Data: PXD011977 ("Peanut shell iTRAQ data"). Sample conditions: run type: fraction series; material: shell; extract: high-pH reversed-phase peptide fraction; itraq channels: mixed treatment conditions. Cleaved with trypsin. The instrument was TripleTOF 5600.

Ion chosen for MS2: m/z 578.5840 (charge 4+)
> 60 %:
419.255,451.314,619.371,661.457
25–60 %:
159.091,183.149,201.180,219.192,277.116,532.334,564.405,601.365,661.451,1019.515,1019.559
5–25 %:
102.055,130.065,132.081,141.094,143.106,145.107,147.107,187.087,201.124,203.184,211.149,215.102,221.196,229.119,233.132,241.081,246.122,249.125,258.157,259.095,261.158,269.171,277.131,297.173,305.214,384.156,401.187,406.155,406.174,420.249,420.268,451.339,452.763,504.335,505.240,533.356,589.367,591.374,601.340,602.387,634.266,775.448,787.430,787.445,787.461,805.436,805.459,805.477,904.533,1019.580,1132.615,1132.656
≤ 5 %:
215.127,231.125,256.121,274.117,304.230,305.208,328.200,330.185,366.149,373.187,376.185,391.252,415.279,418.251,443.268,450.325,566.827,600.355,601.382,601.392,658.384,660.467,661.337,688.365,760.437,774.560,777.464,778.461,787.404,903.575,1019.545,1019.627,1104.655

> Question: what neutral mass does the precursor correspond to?
2310.307 Da = 4 × (m/z − 1.00728).

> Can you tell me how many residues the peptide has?
The peptide has 14 residues.

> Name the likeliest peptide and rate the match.
[iTRAQ8plex]-NLSWVDIFEEIPIK[iTRAQ8plex]
Confidence: 0.99
Competing matches: n/a

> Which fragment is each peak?
451.314: y1 +K[iTRAQ8plex] | 564.405: y2 +I | 661.457: y3 +P | 903.575: y5 +EI | 419.255: b1 +[iTRAQ8plex]-N | 532.334: b2 +L | 619.371: b3 +S | 805.459: b4 +W | 904.533: b5 +V | 1019.545: b6 +D | 1132.615: b7 +I | 601.365: b3-H2O | 787.445: b4-H2O | 504.335: a2 | 591.374: a3 | 201.124: int. LS | 215.102: int. VD | 229.119: int. DI | 241.081: int. EE-H2O | 246.122: int. SW-CO | 249.125: int. FE-CO | 259.095: int. EE | 261.158: int. IF | 274.117: int. SW | 277.116: int. FE | 373.187: int. SWV | 376.185: int. DIF | 102.055: imm(E) | 159.091: imm(W) | 305.214: tag ion

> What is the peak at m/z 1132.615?
The ion at m/z 1132.615 is b7, corresponding to the first 7 residues (NLSWVDI), charge 1+.

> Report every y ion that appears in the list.
y1, y2, y3 and y5.